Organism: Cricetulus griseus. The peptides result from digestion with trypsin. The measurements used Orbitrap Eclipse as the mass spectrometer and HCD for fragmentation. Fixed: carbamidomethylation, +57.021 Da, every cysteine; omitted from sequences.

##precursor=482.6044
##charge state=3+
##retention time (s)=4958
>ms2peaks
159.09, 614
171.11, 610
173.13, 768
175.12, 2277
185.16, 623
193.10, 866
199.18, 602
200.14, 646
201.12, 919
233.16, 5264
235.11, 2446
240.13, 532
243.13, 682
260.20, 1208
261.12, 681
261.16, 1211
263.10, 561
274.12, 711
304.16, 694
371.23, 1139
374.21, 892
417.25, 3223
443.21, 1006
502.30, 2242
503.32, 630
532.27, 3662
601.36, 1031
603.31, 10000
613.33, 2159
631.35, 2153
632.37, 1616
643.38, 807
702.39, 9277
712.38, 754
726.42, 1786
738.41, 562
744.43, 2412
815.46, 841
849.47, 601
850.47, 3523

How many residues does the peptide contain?
Number of residues: 12.

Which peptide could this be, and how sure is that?
EKLPYLVADLER
Confidence: very strong

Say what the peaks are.
175.12: y1; 304.16: y2; 417.25: y3; 532.27: y4; 603.31: y5; 815.46: y7; 371.23: b3; 631.35: b5; 744.43: b6; 240.13: b2-18; 613.33: b5-18; 726.42: b6-18; 171.11: int. VA; 243.13: int. LE; 261.12: int. PY; 374.21: int. LPY; 502.30: int. KLPY

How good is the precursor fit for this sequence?
Theoretical m/z = 482.6048, thus error = -0.8 ppm.

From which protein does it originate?
Apoptosis-associated speck-like protein containing a CARD (LOC100757158, A0A061IB78), residues 180 to 191 (other genes whose proteins hold it: 1).

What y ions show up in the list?
y1, y2, y3, y4, y5 and y7.

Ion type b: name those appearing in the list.
b3, b5 and b6.